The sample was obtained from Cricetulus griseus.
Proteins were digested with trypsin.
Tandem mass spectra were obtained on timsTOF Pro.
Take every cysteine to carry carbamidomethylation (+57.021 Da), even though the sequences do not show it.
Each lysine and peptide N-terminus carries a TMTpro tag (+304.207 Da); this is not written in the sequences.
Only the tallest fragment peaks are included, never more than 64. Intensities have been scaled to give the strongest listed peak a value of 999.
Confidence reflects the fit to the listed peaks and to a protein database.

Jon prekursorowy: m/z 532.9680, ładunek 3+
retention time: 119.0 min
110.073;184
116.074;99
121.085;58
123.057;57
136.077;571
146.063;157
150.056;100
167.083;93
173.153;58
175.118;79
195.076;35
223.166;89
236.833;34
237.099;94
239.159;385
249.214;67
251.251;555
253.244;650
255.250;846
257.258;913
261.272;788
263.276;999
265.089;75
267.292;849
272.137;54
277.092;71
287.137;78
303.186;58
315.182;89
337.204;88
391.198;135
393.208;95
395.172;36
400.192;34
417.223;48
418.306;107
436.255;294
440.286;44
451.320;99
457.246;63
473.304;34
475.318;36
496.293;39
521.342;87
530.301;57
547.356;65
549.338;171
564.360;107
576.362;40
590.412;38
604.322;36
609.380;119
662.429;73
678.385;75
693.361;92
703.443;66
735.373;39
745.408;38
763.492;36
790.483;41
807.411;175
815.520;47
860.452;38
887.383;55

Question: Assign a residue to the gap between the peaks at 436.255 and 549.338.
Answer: Observed difference: 113.083. Matching residue: leucine or isoleucine (L/I). Residue mass: 113.084.

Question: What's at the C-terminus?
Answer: That is arginine (R).

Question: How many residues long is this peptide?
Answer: 10 residues in total.

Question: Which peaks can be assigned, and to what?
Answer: y1 +R at 175.118 | y3 +QN at 417.223 | y4 +L at 530.301 | y5 +Y at 693.361 | y6 +N at 807.411 | b1 +M at 436.255 | b2 +L at 549.338 | b3 +L at 662.429 | b4 +Q at 790.483 | y2-NH3 at 272.137 | y3-NH3 at 400.192 | a2 at 521.342 | imm Y at 136.077

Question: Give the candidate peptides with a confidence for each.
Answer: MLLQNYLQNR
Est. probability: 0.99

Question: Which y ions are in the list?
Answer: y1, y3, y4, y5 and y6.

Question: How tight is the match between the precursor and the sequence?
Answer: Computed m/z 532.9666, giving +2.7 ppm error.

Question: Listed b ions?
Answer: b1, b2, b3 and b4.